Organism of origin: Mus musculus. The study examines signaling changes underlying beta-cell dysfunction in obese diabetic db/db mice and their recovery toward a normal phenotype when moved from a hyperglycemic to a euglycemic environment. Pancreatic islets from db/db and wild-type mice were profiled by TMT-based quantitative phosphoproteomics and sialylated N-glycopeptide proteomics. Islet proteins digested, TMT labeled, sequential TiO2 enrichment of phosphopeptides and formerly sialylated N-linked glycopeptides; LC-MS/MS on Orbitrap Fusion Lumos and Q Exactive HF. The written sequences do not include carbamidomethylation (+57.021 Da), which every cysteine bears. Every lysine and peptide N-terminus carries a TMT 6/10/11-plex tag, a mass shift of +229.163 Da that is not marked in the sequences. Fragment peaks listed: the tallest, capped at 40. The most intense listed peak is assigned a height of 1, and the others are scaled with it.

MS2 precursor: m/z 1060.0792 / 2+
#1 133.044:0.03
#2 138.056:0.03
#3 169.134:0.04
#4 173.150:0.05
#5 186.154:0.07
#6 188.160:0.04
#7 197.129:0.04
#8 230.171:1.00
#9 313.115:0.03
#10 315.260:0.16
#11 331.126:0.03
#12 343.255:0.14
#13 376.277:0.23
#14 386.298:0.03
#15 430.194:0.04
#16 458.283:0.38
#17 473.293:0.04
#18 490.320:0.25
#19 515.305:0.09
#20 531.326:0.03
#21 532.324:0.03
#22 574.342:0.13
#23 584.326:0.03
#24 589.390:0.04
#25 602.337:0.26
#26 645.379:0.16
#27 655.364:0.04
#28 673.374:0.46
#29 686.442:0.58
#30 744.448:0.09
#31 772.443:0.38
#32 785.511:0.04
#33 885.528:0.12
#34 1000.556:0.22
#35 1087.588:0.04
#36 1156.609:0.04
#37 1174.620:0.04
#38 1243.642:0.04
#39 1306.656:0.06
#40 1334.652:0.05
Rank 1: IN[Deamidated]GSAVIDSSCVPVNK
Conf.: very strong
Formula: C85[13C]8H157N21[15N]2O30S; Monoisotopic mass: 2118.1397 Da; Mass error: +2.0 ppm; Matched intensity: 93%; Cleavages seen: 15 of 15; Taxon: Mus musculus
Peak labels: 133.04 imm. C(cam), 169.13 internal VP-CO, 197.13 internal VP, 230.17 intact tag, 315.26 a1, 331.13 internal N[Deamidated]GSA, 343.26 b1, 376.28 y1, 458.28 b2, 473.29 y2-NH3, 490.32 y2, 515.31 b3, 574.34 a4, 584.33 b4-H2O, 589.39 y3, 602.34 b4, 645.38 a5, 655.36 b5-H2O, 673.37 b5, 686.44 y4, 744.45 a6, 772.44 b6, 785.51 y5, 885.53 b7, 1000.56 b8, 1087.59 b9, 1156.61 b10-H2O, 1174.62 b10, 1306.66 a11, 1334.65 b11